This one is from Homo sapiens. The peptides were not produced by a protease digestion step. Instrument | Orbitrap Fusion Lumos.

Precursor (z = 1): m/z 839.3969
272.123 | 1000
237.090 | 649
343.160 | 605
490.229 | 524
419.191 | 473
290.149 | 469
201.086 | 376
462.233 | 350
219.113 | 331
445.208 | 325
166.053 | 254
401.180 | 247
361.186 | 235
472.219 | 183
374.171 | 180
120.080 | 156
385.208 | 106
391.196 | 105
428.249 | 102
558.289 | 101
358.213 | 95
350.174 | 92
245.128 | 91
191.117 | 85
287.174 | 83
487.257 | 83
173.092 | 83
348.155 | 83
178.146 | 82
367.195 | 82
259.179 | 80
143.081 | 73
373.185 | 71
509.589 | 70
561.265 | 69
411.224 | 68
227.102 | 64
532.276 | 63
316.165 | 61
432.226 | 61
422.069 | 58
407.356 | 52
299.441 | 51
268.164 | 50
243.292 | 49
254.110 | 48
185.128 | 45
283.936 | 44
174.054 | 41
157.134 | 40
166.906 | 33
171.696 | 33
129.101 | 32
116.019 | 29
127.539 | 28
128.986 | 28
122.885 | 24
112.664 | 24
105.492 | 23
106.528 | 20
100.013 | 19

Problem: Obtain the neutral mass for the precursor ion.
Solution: The calculation (m/z − 1.00728) × 1 returns 838.390 Da.

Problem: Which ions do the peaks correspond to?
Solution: 166.053 y1 +M[Oxidation], 237.090 y2 +A, 350.174 y3 +I, 219.113 b2 +FA, 290.149 b3 +A, 419.191 b4 +E, 490.229 b5 +A, 173.092 y2-CH4SO, 401.180 b4-H2O, 472.219 b5-H2O, 191.117 a2, 391.196 a4, 462.233 a5, 272.123 int(AAE), 343.160 int(AAEA), 385.208 int(AEAI), 120.080 immonium F

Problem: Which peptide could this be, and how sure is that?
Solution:
  FAAEAIAM[Oxidation], confident

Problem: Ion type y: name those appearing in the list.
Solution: y1, y2 and y3.

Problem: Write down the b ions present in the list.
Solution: b2, b3, b4 and b5.

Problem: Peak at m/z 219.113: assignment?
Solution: m/z 219.113 is b2: the first 2 residues (FA), charge 1+.